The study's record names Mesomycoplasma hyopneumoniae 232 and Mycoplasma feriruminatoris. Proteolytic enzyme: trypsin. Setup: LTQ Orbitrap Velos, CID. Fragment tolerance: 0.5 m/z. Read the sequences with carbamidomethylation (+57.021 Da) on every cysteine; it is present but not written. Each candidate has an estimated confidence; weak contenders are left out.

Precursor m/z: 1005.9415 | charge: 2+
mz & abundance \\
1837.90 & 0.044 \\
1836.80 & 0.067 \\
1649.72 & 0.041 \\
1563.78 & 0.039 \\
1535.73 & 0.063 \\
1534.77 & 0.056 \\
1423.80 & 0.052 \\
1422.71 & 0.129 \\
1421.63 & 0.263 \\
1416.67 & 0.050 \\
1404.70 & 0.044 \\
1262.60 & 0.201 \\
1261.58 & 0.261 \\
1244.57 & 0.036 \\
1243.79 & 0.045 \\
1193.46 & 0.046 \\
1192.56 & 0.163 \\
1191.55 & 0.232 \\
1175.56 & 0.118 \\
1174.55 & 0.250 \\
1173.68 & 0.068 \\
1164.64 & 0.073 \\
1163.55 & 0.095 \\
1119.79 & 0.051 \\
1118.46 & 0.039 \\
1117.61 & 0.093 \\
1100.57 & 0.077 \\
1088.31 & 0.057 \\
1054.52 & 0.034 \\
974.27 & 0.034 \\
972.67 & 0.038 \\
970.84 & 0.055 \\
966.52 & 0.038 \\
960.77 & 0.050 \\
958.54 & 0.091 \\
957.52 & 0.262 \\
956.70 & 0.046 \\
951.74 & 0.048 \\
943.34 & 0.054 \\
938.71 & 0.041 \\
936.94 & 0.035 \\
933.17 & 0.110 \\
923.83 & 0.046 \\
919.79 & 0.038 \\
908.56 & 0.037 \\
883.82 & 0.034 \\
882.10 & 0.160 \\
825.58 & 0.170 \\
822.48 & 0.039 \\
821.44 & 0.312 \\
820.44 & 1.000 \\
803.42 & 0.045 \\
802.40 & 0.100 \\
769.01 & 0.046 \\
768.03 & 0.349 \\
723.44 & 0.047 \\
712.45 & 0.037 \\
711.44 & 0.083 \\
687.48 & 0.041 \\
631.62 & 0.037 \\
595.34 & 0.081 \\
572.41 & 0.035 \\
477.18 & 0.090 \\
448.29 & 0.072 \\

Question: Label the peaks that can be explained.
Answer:
ion	m/z
y4	448.29
y5	595.34
y6	723.44
y7	820.44
y8	957.52
y9	1117.61
y10	1174.55
y11	1261.58
y12	1421.63
y12^2+	711.44
y13	1534.77
y13^2+	768.03
y14	1649.72
y14^2+	825.58
y15^2+	882.10
b4	477.18
b9	1054.52
b10	1191.55
b12	1416.67
b13	1563.78
b16	1836.80
y7-H2O	802.40
y9-NH3	1100.57
b5-H2O	572.41
b10-H2O	1173.68
a10	1163.55
a13	1535.73
y7 M+1	821.44
y8 M+1	958.54
y9 M+1	1118.46
y10 M+1	1175.56
b10 M+1	1192.56
y11 M+1	1262.60
y12 M+1	1422.71
b16 M+1	1837.90

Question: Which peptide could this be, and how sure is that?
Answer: FTIDICSGCHPQFTGDR
Probability correct: 0.99
Also possible: none

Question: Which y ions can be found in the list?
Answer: y4, y5, y6, y7, y8, y9, y10, y11, y12, y13, y14 and y15.

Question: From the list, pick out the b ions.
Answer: b4, b9, b10, b12, b13 and b16.

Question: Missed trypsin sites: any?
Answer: The peptide contains none.

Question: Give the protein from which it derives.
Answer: 50S ribosomal protein L31 (rpmE, Q600K0, Mesomycoplasma hyopneumoniae), residues 32 to 48.